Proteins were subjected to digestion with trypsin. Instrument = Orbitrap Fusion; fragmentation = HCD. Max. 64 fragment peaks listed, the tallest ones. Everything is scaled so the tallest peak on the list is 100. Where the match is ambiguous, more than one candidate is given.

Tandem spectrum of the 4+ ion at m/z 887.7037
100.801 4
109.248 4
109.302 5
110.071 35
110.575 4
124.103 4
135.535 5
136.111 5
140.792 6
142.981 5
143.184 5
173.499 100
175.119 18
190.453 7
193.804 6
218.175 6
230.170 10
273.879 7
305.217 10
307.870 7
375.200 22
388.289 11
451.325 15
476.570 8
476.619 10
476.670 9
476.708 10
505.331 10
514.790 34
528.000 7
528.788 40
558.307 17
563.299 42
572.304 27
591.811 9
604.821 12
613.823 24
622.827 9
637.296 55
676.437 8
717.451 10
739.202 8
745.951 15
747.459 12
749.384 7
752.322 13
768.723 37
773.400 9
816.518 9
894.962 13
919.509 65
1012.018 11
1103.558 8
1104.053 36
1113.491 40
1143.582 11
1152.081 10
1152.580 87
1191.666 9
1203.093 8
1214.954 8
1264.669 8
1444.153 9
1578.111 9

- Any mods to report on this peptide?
  Yes. To report: a TMTpro tag on the N-terminus, a TMTpro tag on K18 and deamidation on N22.

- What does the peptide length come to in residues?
  Its length is 27 residues.

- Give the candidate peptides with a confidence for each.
  (+304.21)-LSLEGDHSTPPSAYGSVK(+304.21)PYTN(+0.98)FDAER, 0.99

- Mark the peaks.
  110.07: immonium H; 175.12: y1; 305.22: intact tag; 375.20: y3; 505.33: b2; 528.79: b7 2+; 563.30: b8-H2O 2+; 572.30: b8 2+; 613.82: b9-H2O 2+; 622.83: b9 2+; 637.30: y5; 676.44: int. GSVK(+304.21); 747.46: b4; 752.32: y6; 768.72: y18 3+; 773.40: y10 2+; 894.96: y13 2+; 919.51: b6; 1012.02: y15 2+; 1104.05: y17 2+; 1113.49: y9; 1152.58: y18 2+

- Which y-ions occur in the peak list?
  y1, y3, y5, y6, y9, y10, y13, y15, y17 and y18.

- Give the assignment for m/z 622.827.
  The signal at m/z 622.827 corresponds to b9 2+, namely the first 9 residues (LSLEGDHST), charge 2+.

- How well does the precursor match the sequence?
  Since the calculated m/z is 887.7014, the error works out to +2.6 ppm.

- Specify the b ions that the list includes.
  b2, b4, b6, b7, b8 and b9.